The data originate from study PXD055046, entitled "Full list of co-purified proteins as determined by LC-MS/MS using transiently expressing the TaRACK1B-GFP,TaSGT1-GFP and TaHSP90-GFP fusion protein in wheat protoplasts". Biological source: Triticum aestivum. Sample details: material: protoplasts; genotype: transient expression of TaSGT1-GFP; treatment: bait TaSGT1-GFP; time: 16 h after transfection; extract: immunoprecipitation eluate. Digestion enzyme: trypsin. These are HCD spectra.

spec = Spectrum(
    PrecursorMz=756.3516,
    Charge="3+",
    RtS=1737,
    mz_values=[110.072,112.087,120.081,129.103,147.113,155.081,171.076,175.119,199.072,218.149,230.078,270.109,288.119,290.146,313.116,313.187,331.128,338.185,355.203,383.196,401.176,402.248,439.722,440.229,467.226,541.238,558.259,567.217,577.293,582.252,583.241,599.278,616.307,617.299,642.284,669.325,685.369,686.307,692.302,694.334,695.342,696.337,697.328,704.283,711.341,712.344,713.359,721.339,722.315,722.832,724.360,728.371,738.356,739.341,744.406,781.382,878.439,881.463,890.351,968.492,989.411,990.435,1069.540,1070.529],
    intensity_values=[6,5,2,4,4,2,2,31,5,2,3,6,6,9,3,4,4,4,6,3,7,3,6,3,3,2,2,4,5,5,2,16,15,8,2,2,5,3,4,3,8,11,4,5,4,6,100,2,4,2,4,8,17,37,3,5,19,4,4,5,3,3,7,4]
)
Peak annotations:
mz,ion
147.113,y1
218.149,y2
577.293,y6
724.360,y7
781.382,y8
878.439,y9
439.722,y9++
722.832,y14++
288.119,b3
129.103,y1-H2O
199.072,b2-H2O
270.109,b3-H2O
383.196,b4-H2O
686.307,b12-H2O++
110.072,H immonium
120.081,F immonium
Best hit: ESALVWHHQDADPGFGSSQAK [highly likely]
Mods: none; Formula: C99H143N29O33; Theoretical neutral mass: 2266.0403 Da; Bond coverage: 8 of 20; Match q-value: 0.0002; Observed mass: 2266.033 Da; Stretches of unproven order: E1-A3, L4-H7, H8-D12, G16-Q19
Likely interfering peptide: DNTITSHLNDAGVR/2 at m/z 756.87, with y1 175.119, b2 230.078, y4 402.248, y8 881.463, y9 968.492, y10 1069.540